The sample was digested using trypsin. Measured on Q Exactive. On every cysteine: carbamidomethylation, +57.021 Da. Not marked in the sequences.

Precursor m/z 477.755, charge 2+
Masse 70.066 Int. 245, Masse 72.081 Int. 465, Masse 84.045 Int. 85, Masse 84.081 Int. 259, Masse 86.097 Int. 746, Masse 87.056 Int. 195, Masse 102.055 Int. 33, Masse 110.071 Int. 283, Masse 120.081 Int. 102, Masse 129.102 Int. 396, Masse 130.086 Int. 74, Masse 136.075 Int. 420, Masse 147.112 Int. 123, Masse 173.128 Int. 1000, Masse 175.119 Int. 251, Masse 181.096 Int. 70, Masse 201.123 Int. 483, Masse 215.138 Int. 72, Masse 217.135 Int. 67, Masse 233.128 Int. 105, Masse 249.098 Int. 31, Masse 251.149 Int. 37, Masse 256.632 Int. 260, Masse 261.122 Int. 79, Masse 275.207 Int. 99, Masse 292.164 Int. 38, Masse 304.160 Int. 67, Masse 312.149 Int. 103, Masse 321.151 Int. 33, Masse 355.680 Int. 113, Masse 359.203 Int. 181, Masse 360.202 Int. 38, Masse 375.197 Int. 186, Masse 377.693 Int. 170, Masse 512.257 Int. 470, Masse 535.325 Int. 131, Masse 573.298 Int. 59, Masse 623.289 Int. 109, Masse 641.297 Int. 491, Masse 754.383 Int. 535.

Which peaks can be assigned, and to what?
| m/z | ion |
|---|---|
| 175.119 | y1 +R |
| 304.160 | y2 +E |
| 375.197 | y3 +A |
| 512.257 | y4 +H |
| 256.632 | y4^2+ |
| 641.297 | y5 +E |
| 321.151 | y5^2+ |
| 754.383 | y6 +L |
| 377.693 | y6^2+ |
| 201.123 | b2 +SL |
| 623.289 | y5-H2O |
| 312.149 | y5-H2O^2+ |
| 173.128 | a2 |
| 84.045 | imm E-H2O |
| 86.097 | imm L/I |
| 102.055 | imm E |
| 110.071 | imm H |

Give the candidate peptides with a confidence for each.
SLLEHAER
Match probability: 99%
Alternative assignments: none

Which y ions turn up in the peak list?
y1, y2, y3, y4, y5 and y6.

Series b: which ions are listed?
b2.

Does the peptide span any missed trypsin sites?
None were missed.